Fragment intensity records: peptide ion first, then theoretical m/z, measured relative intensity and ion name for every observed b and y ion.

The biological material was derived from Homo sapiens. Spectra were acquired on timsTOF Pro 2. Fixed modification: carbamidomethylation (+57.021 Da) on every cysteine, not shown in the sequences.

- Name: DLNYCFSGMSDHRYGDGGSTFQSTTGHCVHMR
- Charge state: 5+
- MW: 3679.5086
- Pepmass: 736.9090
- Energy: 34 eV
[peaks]
	343.161 , 85 b(3)
	420.192 , 18 y(6)++
	443.218 , 45 y(3)
	448.703 , 26 y(7)++
	499.226 , 86 y(8)++
	506.225 , 79 b(4)
	542.287 , 64 y(4)
	549.750 , 71 y(9)++
	593.266 , 61 y(10)++
	657.296 , 41 y(11)++
	702.317 , 82 y(5)
	730.830 , 70 y(12)++
	839.376 , 47 y(6)
	853.380 , 100 y(15)++
	881.891 , 15 y(16)++
	896.398 , 53 y(7)
	939.404 , 39 y(17)++
	957.377 , 98 b(8)
	967.915 , 89 y(18)++
	997.445 , 64 y(8)
	1088.418 , 32 b(9)
	1185.525 , 55 y(10)
	1297.056 , 73 y(23)++
	1648.732 , 33 y(14)

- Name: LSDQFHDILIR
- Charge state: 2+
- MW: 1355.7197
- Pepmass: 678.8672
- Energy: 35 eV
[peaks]
	316.150 , 24 b(3)
	401.287 , 74 y(3)
	444.209 , 38 b(4)
	514.371 , 96 y(4)
	591.277 , 12 b(5)
	629.398 , 39 y(5)
	728.336 , 51 b(6)
	766.457 , 100 y(6)
	843.363 , 21 b(7)
	913.525 , 78 y(7)
	956.447 , 25 b(8)
	1041.584 , 18 y(8)
	1069.531 , 50 b(9)
	1156.611 , 21 y(9)
	1182.615 , 11 b(10)
	1243.643 , 30 y(10)

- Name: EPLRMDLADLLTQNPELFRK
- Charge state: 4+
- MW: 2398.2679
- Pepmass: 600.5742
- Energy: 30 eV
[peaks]
	563.366 , 52 y(4)
	566.809 , 62 y(9)++
	623.351 , 72 y(10)++
	692.409 , 100 y(5)
	789.462 , 16 y(6)
	903.505 , 18 y(7)
	1132.611 , 79 y(9)

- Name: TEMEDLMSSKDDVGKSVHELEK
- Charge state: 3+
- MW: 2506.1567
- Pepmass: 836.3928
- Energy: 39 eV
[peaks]
	231.098 , 51 b(2)
	362.138 , 12 b(3)
	389.239 , 10 y(3)
	485.272 , 39 y(8)++
	491.181 , 56 b(4)
	513.783 , 75 y(9)++
	518.282 , 44 y(4)
	563.317 , 45 y(10)++
	606.208 , 49 b(5)
	620.830 , 56 y(11)++
	655.341 , 26 y(5)
	719.292 , 51 b(6)
	829.423 , 72 y(15)++
	841.441 , 42 y(7)
	894.943 , 21 y(16)++
	951.485 , 90 y(17)++
	969.536 , 47 y(8)
	995.448 , 47 b(18)++
	1008.999 , 89 y(18)++
	1026.558 , 13 y(9)
	1073.520 , 70 y(19)++
	1139.041 , 50 y(20)++
	1181.033 , 20 b(21)++
	1203.562 , 100 y(21)++
	1240.653 , 10 y(11)
	1267.518 , 21 b(11)
	1382.545 , 10 b(12)
	1481.613 , 42 b(13)
	1657.839 , 21 y(15)

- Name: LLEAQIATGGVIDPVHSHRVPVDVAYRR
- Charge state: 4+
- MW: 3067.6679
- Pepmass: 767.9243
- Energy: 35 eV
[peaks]
	227.175 , 48 b(2)
	356.218 , 65 b(3)
	427.255 , 100 b(4)
	555.314 , 12 b(5)
	565.320 , 27 y(4)
	664.389 , 27 y(5)
	668.398 , 47 b(6)
	684.386 , 23 y(11)++
	739.435 , 45 b(7)
	894.492 , 73 y(15)++
	952.006 , 99 y(16)++
	975.537 , 49 y(8)
	1008.548 , 49 y(17)++
	1053.594 , 42 b(11)
	1203.150 , 13 b(23)++

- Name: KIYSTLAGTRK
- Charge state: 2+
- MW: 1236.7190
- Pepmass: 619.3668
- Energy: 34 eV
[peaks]
	242.186 , 32 b(2)
	461.283 , 83 y(4)
	532.320 , 62 y(5)
	593.329 , 38 b(5)
	645.404 , 66 y(6)
	706.413 , 23 b(6)
	746.452 , 46 y(7)
	833.484 , 26 y(8)
	834.472 , 51 b(8)
	996.547 , 100 y(9)
	1109.631 , 34 y(10)

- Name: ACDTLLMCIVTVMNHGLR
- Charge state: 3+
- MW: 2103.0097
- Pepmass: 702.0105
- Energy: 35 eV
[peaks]
	232.075 , 5 b(2)
	241.645 , 12 y(4)++
	288.203 , 27 y(2)
	345.224 , 45 y(3)
	347.102 , 41 b(3)
	364.187 , 12 y(6)++
	413.721 , 36 y(7)++
	448.150 , 63 b(4)
	464.245 , 6 y(8)++
	482.283 , 27 y(4)
	513.779 , 36 y(9)++
	561.234 , 5 b(5)
	570.321 , 50 y(10)++
	596.326 , 88 y(5)
	650.337 , 100 y(11)++
	674.318 , 13 b(6)
	715.857 , 48 y(12)++
	727.367 , 89 y(6)
	772.399 , 48 y(13)++
	805.358 , 11 b(7)
	826.435 , 57 y(7)
	828.941 , 5 y(14)++
	879.465 , 36 y(15)++
	927.483 , 88 y(8)
	936.978 , 15 y(16)++
	965.389 , 6 b(8)
	1016.994 , 19 y(17)++
	1026.551 , 69 y(9)
	1078.473 , 11 b(9)
	1139.635 , 29 y(10)
	1299.666 , 53 y(11)
	1430.707 , 28 y(12)
	1543.791 , 5 y(13)